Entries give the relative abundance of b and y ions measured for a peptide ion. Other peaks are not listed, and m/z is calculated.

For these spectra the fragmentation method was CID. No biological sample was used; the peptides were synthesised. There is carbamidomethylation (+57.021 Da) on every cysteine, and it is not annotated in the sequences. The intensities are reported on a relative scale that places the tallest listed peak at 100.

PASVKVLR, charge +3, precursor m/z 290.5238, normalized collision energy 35
(169.097, 11.0) = b(2)
(175.119, 46.0) = y(1)
(194.139, 39.0) = y(3)^2
(242.150, 9.0) = b(5)^2
(256.129, 12.0) = b(3)
(258.187, 9.0) = y(4)^2
(307.721, 5.0) = y(5)^2
(348.226, 5.0) = b(7)^2
(351.237, 51.0) = y(6)^2
(355.198, 20.0) = b(4)
(386.756, 91.0) = y(7)^2
(387.271, 100.0) = y(3)
(483.293, 10.0) = b(5)
(515.366, 3.0) = y(4)

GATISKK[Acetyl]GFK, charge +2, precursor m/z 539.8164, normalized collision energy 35
(230.114, 18.0) = b(3)
(279.666, 2.0) = b(6)^2
(294.181, 4.0) = y(2)
(325.205, 13.0) = y(5)^2
(343.198, 4.0) = b(4)
(351.203, 14.0) = y(3)
(368.721, 6.0) = y(6)^2
(393.229, 2.0) = b(8)^2
(425.263, 84.0) = y(7)^2
(430.230, 4.0) = b(5)
(466.764, 18.0) = b(9)^2
(475.787, 64.0) = y(8)^2
(511.306, 10.0) = y(9)^2
(521.308, 36.0) = y(4)
(558.325, 2.0) = b(6)
(649.403, 21.0) = y(5)
(728.430, 10.0) = b(7)
(736.435, 100.0) = y(6)
(785.452, 7.0) = b(8)
(849.519, 93.0) = y(7)
(932.520, 18.0) = b(9)
(950.567, 17.0) = y(8)

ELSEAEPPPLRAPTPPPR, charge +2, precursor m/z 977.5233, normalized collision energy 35
(466.277, 6.0) = y(4)
(551.330, 1.0) = y(10)^2
(599.856, 2.0) = y(11)^2
(648.383, 100.0) = y(12)^2
(664.378, 3.0) = y(6)
(735.415, 5.0) = y(7)
(748.423, 12.0) = y(14)^2
(812.944, 3.0) = y(15)^2
(856.460, 2.0) = y(16)^2
(891.516, 2.0) = y(8)
(913.002, 16.0) = y(17)^2
(950.447, 3.0) = b(9)
(1198.705, 1.0) = y(11)
(1219.632, 2.0) = b(11)
(1290.669, 2.0) = b(12)
(1295.758, 2.0) = y(12)
(1488.769, 5.0) = b(14)

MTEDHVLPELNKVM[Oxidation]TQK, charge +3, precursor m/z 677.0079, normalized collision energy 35
(275.171, 1.0) = y(2)
(362.138, 1.0) = b(3)
(375.713, 2.0) = y(6)^2
(376.219, 5.0) = y(3)
(432.734, 6.0) = y(7)^2
(462.218, 3.0) = b(8)^2
(477.165, 4.0) = b(4)
(489.276, 19.0) = y(8)^2
(523.254, 8.0) = y(4)
(526.740, 3.0) = b(9)^2
(553.797, 26.0) = y(9)^2
(583.282, 4.0) = b(10)^2
(602.324, 30.0) = y(10)^2
(614.224, 10.0) = b(5)
(622.323, 24.0) = y(5)
(640.303, 4.0) = b(11)^2
(658.866, 38.0) = y(11)^2
(704.350, 2.0) = b(12)^2
(708.400, 10.0) = y(12)^2
(713.292, 12.0) = b(6)
(750.418, 7.0) = y(6)
(753.885, 3.0) = b(13)^2
(776.929, 18.0) = y(13)^2
(826.376, 29.0) = b(7)
(827.402, 8.0) = b(14)^2
(834.443, 14.0) = y(14)^2
(864.461, 9.0) = y(7)
(877.926, 100.0) = b(15)^2
(898.964, 18.0) = y(15)^2
(923.429, 6.0) = b(8)
(941.956, 11.0) = b(16)^2
(949.488, 18.0) = y(16)^2
(977.545, 3.0) = y(8)
(1052.472, 13.0) = b(9)
(1165.556, 4.0) = b(10)
(1203.640, 4.0) = y(10)
(1279.599, 4.0) = b(11)

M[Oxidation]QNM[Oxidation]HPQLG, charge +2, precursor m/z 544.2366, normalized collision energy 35
(189.123, 5.2) = y(2)
(276.101, 1.0) = b(2)
(317.182, 1.0) = y(3)
(349.668, 1.0) = y(6)^2
(386.149, 9.4) = b(6)^2
(406.690, 2.1) = y(7)^2
(414.235, 22.9) = y(4)
(450.179, 61.5) = b(7)^2
(470.719, 4.2) = y(8)^2
(506.721, 100.0) = b(8)^2
(537.180, 3.1) = b(4)
(551.294, 4.2) = y(5)
(674.238, 17.7) = b(5)
(698.329, 7.3) = y(6)
(771.291, 7.3) = b(6)
(812.372, 14.6) = y(7)
(899.350, 16.7) = b(7)

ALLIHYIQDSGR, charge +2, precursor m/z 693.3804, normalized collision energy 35
(298.213, 20.0) = b(3)
(319.172, 30.0) = y(3)
(411.297, 6.0) = b(4)
(434.199, 8.0) = y(4)
(488.236, 55.0) = y(8)^2
(544.778, 24.0) = y(9)^2
(548.355, 30.0) = b(5)
(562.258, 23.0) = y(5)
(577.814, 2.0) = b(10)^2
(601.320, 38.0) = y(10)^2
(606.325, 2.0) = b(11)^2
(657.862, 9.0) = y(11)^2
(675.342, 60.0) = y(6)
(711.419, 24.0) = b(6)
(824.503, 18.0) = b(7)
(838.405, 97.0) = y(7)
(952.561, 8.0) = b(8)
(975.464, 100.0) = y(8)
(1067.588, 34.0) = b(9)
(1088.548, 18.0) = y(9)
(1154.620, 2.0) = b(10)
(1201.632, 5.0) = y(10)
(1211.642, 2.0) = b(11)

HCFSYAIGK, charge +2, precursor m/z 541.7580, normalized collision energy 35
(204.134, 24.0) = y(2)
(298.097, 41.0) = b(2)
(317.218, 11.0) = y(3)
(383.652, 1.0) = b(6)^2
(388.255, 5.0) = y(4)
(440.195, 2.0) = b(7)^2
(445.165, 5.0) = b(3)
(468.705, 3.0) = b(8)^2
(473.229, 8.0) = y(8)^2
(532.197, 38.0) = b(4)
(551.319, 4.0) = y(5)
(638.351, 18.0) = y(6)
(695.261, 5.0) = b(5)
(766.298, 27.0) = b(6)
(785.419, 100.0) = y(7)
(879.382, 48.0) = b(7)
(936.403, 13.0) = b(8)
(945.450, 83.0) = y(8)

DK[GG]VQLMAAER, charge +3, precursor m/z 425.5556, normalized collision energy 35
(175.119, 2.0) = y(1)
(223.622, 8.0) = y(4)^2
(229.124, 5.0) = b(3)^2
(289.142, 20.0) = y(5)^2
(293.153, 4.0) = b(4)^2
(304.162, 10.0) = y(2)
(345.684, 10.0) = y(6)^2
(349.695, 24.0) = b(5)^2
(358.172, 6.0) = b(2)
(375.199, 35.0) = y(3)
(409.713, 6.0) = y(7)^2
(415.215, 80.0) = b(6)^2
(446.236, 100.0) = y(4)
(450.734, 23.0) = b(7)^2
(457.241, 4.0) = b(3)
(459.247, 7.0) = y(8)^2
(486.253, 8.0) = b(8)^2
(550.774, 2.0) = b(9)^2
(577.276, 21.0) = y(5)
(580.316, 9.0) = y(9)^2
(585.299, 9.0) = b(4)
(690.360, 6.0) = y(6)
(698.383, 24.0) = b(5)
(829.424, 4.0) = b(6)

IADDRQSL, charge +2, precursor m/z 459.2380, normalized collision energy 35
(185.128, 27.0) = b(2)
(219.134, 3.0) = y(2)
(300.155, 9.0) = b(3)
(350.175, 2.0) = b(6)^2
(367.177, 13.0) = y(6)^2
(393.691, 14.0) = b(7)^2
(402.696, 9.0) = y(7)^2
(415.182, 5.0) = b(4)
(503.294, 4.0) = y(4)
(571.283, 3.0) = b(5)
(618.321, 20.0) = y(5)
(699.342, 5.0) = b(6)
(733.348, 100.0) = y(6)
(786.374, 4.0) = b(7)
(804.385, 23.0) = y(7)

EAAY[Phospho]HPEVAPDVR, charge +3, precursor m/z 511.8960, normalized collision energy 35
(175.119, 1.8) = y(1)
(243.637, 56.4) = y(4)^2
(274.187, 52.8) = y(2)
(279.156, 38.2) = y(5)^2
(328.690, 5.5) = y(6)^2
(375.136, 5.5) = b(6)^2
(389.214, 7.3) = y(3)
(439.658, 1.8) = b(7)^2
(441.738, 14.6) = y(8)^2
(486.267, 100.0) = y(4)
(489.192, 5.5) = b(8)^2
(557.304, 27.3) = y(5)
(630.750, 14.6) = b(11)^2
(631.782, 47.3) = y(10)^2
(652.213, 1.8) = b(5)
(656.373, 5.5) = y(6)
(667.300, 40.0) = y(11)^2
(749.265, 3.6) = b(6)

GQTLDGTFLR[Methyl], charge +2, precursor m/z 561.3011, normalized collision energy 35
(186.087, 25.0) = b(2)
(189.135, 11.0) = y(1)
(287.135, 27.0) = b(3)
(302.219, 13.0) = y(2)
(400.219, 22.0) = b(4)
(449.287, 22.0) = y(3)
(468.761, 17.0) = y(8)^2
(515.246, 33.0) = b(5)
(532.790, 3.0) = y(9)^2
(550.335, 8.0) = y(4)
(572.267, 3.0) = b(6)
(607.356, 55.0) = y(5)
(673.315, 9.0) = b(7)
(722.383, 100.0) = y(6)
(820.384, 5.0) = b(8)
(835.467, 63.0) = y(7)
(933.468, 14.0) = b(9)
(936.515, 92.0) = y(8)

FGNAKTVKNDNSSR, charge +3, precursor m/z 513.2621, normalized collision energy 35
(175.119, 3.2) = y(1)
(205.097, 4.8) = b(2)
(232.117, 1.6) = y(4)^2
(262.151, 1.6) = y(2)
(319.140, 11.3) = b(3)
(346.652, 9.7) = y(6)^2
(349.183, 9.7) = y(3)
(390.177, 19.4) = b(4)
(410.699, 33.9) = y(7)^2
(423.745, 9.7) = b(8)^2
(460.233, 19.4) = y(8)^2
(463.226, 38.7) = y(4)
(480.767, 30.6) = b(9)^2
(538.280, 35.5) = b(10)^2
(574.805, 24.2) = y(10)^2
(578.253, 29.0) = y(5)
(610.323, 50.0) = y(11)^2
(619.320, 6.5) = b(6)
(638.818, 3.2) = b(12)^2
(667.345, 62.9) = y(12)^2
(692.296, 75.8) = y(6)
(695.855, 100.0) = y(13)^2
(718.388, 21.0) = b(7)
(820.391, 8.1) = y(7)
(846.483, 11.3) = b(8)
(919.459, 3.2) = y(8)

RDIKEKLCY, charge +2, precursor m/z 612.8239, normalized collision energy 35
(182.081, 2.0) = y(1)
(257.161, 3.0) = b(4)^2
(272.135, 11.0) = b(2)
(292.149, 1.0) = y(4)^2
(342.112, 27.0) = y(2)
(385.219, 9.0) = b(3)
(420.718, 1.0) = y(6)^2
(442.272, 16.0) = b(7)^2
(455.196, 9.0) = y(3)
(477.260, 14.0) = y(7)^2
(513.314, 56.0) = b(4)
(522.287, 100.0) = b(8)^2
(534.773, 2.0) = y(8)^2
(583.291, 20.0) = y(4)
(642.357, 17.0) = b(5)
(712.333, 8.0) = y(5)
(770.452, 40.0) = b(6)
(840.428, 5.0) = y(6)
(883.536, 48.0) = b(7)
(953.512, 10.0) = y(7)
(1043.567, 4.0) = b(8)
(1068.539, 3.0) = y(8)